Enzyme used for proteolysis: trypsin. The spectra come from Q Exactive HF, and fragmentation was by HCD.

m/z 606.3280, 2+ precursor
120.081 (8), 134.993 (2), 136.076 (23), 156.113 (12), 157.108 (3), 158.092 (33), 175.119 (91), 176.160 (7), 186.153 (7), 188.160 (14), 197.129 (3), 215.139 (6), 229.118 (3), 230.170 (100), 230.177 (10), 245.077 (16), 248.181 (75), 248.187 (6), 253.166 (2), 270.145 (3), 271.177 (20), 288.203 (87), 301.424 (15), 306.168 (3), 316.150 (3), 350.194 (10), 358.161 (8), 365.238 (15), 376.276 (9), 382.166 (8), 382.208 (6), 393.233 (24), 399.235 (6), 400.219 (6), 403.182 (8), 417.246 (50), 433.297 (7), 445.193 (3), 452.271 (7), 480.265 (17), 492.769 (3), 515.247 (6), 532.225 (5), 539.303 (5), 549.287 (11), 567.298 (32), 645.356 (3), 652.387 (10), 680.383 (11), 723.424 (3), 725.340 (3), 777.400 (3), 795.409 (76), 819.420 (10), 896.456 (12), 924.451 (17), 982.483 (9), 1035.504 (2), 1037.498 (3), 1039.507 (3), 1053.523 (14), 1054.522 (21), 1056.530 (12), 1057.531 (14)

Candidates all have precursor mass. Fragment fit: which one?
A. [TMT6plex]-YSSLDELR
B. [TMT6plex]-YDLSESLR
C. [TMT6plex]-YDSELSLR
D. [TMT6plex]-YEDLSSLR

The answer is A, [TMT6plex]-YSSLDELR. Ion matches (b and y): 11 for A, 5 for B, 5 for C and 5 for D.

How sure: almost certain
Fragment annotation:
  230.17 whole tag
  175.12 y1
  288.20 y2
  795.41 b5
  417.25 y3
  158.09 y1-NH3
  567.30 b3
  393.23 b1
  136.08 imm(Y)
  271.18 y2-NH3
  480.27 b2
  924.45 b6
  245.08 internal DE
  365.24 a1
  896.46 a6
  549.29 b3-H2O
  680.38 b4
  819.42 y7
  652.39 a4
  358.16 internal LDE
  403.18 internal SSLD
  452.27 a2
  399.24 y3-H2O
  515.25 y4-NH3
  400.22 y3-NH3
  539.30 a3
  316.15 internal SLD
  157.11 y1-H2O
  229.12 internal LD
  445.19 internal SLDE
  645.36 y5
  777.40 b5-H2O